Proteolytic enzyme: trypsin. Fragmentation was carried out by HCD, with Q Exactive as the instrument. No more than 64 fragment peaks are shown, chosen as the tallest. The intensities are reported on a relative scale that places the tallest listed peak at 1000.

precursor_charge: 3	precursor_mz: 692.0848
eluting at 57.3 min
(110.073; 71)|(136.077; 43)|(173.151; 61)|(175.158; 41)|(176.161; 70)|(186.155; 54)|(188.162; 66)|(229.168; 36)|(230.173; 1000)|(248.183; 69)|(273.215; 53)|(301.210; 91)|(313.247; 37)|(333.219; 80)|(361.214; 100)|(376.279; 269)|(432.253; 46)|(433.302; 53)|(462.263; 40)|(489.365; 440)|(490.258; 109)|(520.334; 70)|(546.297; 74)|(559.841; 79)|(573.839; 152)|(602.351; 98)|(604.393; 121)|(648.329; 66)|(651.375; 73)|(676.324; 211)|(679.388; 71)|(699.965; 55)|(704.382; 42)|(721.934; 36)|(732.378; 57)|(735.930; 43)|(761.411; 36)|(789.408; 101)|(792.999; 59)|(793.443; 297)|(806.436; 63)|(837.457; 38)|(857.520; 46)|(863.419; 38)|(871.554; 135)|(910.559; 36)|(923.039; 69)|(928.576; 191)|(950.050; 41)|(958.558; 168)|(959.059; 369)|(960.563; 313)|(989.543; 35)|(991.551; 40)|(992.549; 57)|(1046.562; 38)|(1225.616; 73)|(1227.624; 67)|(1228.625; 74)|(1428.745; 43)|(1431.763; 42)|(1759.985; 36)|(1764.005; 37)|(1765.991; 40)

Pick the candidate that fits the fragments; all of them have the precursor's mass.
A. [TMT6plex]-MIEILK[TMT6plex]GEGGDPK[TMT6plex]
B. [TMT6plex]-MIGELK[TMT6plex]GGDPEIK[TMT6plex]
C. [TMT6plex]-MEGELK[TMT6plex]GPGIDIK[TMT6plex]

Candidate C: [TMT6plex]-MEGELK[TMT6plex]GPGIDIK[TMT6plex].

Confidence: firm
Annotated peaks:
230.17 → cleaved tag
333.22 → a1
361.21 → b1
376.28 → y1
462.26 → a2
489.37 → y2
490.26 → b2
573.84 → b6^2+
602.35 → b7^2+
604.39 → y3
648.33 → a4
676.32 → b4
679.39 → b9^2+
699.97 → y9^2+
735.93 → b10^2+
761.41 → a5
789.41 → b5
793.00 → y11^2+
793.44 → b11^2+
857.52 → y12^2+
871.55 → y6
910.56 → y7-18
928.58 → y7